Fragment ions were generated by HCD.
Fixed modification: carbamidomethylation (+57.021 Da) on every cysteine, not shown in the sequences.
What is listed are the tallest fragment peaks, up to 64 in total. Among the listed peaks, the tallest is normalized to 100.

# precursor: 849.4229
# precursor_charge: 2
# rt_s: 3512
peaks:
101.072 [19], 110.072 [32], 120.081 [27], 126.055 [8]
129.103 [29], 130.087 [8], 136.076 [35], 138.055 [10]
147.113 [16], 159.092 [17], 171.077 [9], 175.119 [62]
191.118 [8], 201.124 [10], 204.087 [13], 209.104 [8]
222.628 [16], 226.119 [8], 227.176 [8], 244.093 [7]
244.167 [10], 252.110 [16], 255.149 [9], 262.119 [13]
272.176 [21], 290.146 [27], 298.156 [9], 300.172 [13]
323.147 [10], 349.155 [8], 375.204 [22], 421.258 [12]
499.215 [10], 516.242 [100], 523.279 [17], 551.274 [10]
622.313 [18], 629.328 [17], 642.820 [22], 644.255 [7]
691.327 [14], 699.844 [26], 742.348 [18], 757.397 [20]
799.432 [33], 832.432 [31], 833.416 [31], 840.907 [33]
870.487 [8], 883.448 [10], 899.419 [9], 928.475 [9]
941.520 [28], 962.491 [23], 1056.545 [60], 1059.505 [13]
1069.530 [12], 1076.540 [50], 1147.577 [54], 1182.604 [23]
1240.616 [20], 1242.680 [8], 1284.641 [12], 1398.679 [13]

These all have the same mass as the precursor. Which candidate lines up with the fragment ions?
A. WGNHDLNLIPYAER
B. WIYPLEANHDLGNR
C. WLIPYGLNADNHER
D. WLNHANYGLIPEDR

D. Matched ions (b and y): 2 for A, 4 for B, 4 for C and 18 for D.

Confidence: very high
Peak labels:
y4 516.242
y1 175.119
y10 1147.577
y9 1076.540
immonium Y 136.076
y7 799.432
p-NH3^2+ 840.907
immonium H 110.072
y2 290.146
y12^2+ 699.844
y8 962.491
b10 1182.604
y11^2+ 642.820
a2 272.176
b5 622.313
immonium W 159.092
y5 629.328
a4 523.279
int NH 252.110
y12-NH3^2+ 691.327
y12 1398.679
b2 300.172
y9-NH3 1059.505
y11 1284.641
b9 1069.530
y4-NH3 499.215
b4 551.274
int NHA 323.147
b7 899.419
int HA 209.104
int LI 227.176